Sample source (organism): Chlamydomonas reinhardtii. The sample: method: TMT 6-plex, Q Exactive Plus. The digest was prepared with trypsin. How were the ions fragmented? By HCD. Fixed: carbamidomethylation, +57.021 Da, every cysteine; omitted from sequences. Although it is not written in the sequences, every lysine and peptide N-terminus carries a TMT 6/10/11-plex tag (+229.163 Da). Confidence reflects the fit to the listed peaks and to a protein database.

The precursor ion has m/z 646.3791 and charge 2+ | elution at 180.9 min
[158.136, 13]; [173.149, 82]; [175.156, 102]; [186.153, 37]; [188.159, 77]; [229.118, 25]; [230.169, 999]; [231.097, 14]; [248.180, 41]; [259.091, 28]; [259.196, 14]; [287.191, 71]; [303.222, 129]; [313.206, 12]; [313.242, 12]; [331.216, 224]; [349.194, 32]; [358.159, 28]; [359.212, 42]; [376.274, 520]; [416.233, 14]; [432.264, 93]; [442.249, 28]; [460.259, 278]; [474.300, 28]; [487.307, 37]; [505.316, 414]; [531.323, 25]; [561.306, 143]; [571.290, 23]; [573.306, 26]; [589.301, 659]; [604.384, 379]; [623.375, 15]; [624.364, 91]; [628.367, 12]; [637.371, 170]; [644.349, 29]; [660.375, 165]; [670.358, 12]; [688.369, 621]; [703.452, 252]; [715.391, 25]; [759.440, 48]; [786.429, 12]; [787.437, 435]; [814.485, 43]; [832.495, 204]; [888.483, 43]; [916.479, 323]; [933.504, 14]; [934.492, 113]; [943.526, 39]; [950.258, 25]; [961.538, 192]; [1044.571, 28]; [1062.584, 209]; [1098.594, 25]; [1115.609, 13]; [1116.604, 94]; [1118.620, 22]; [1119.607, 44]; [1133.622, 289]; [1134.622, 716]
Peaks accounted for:
y1	376.274
y2	505.316
y3	604.384
y4	703.452
y5	832.495
y6	961.538
b1	331.216
b2	460.259
b3	589.301
b4	688.369
b5	787.437
b6	916.479
y2-H2O	487.307
y5-H2O	814.485
y6-H2O	943.526
b2-H2O	442.249
b3-H2O	571.290
b4-H2O	670.358
a1	303.222
a2	432.264
a3	561.306
a4	660.375
a5	759.440
a6	888.483
p-H2O²⁺	637.371
internal EV	229.118
internal EE-CO	231.097
internal EE	259.091
internal EEV	358.159
whole tag	230.169
Potential peptides:
* TEEVVEK	99%
PTMs: only the fixed ones
Elemental formula: C51[13C]8H100N10[15N]2O19
Theoretical neutral mass: 1290.7437 Da
Share of listed intensity explained: 73%
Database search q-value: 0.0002